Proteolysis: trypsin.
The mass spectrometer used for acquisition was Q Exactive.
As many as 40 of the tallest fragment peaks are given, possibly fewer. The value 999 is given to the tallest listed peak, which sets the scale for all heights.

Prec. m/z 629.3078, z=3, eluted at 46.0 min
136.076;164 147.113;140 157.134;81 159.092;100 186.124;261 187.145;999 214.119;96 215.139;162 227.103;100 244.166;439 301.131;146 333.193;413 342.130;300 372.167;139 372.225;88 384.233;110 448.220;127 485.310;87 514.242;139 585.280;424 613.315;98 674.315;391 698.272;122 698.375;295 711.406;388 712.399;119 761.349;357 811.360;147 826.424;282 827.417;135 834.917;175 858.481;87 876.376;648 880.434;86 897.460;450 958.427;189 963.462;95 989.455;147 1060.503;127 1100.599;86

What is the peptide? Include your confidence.
NVYHAIQAIDSPEDWK
Confidence: almost certain

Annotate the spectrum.
147.11 = y_1 +K | 333.19 = y_2 +W | 448.22 = y_3 +D | 674.32 = y_5 +PE | 761.35 = y_6 +S | 876.38 = y_7 +D | 989.46 = y_8 +I | 1060.50 = y_9 +A | 214.12 = b_2 +NV | 514.24 = b_4 +YH | 585.28 = b_5 +A | 826.42 = b_7 +IQ | 897.46 = b_8 +A | 880.43 = b_8-NH3 | 186.12 = a_2 | 227.10 = int PE | 301.13 = int YH | 342.13 = int PED | 372.17 = int YHA | 136.08 = immonium Y | 159.09 = immonium W

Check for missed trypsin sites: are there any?
It has none.